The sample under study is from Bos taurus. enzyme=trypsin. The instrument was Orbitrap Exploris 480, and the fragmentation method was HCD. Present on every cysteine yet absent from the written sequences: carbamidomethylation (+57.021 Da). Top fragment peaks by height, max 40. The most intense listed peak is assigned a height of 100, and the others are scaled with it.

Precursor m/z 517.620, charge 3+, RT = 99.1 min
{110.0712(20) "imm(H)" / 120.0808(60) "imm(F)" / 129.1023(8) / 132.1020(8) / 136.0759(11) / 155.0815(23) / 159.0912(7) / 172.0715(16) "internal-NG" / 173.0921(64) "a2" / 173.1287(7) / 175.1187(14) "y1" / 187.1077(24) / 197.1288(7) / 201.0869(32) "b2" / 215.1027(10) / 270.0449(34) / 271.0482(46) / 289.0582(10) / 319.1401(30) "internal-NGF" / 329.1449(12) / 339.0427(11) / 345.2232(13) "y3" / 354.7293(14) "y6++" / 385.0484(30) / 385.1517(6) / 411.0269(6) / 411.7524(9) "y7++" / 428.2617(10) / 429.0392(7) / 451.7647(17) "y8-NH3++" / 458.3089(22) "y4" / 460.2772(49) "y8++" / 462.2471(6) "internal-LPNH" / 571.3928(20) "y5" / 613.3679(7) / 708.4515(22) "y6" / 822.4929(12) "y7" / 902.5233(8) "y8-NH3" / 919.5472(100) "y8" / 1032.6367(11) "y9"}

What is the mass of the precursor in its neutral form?
Computed: 1549.838 Da. Method: (m/z − 1.00728) × 3.

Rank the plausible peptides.
AENGFLPNHLLGIR
Confidence: secure

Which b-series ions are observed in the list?
b2.

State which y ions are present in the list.
y1, y3, y4, y5, y6, y7, y8 and y9.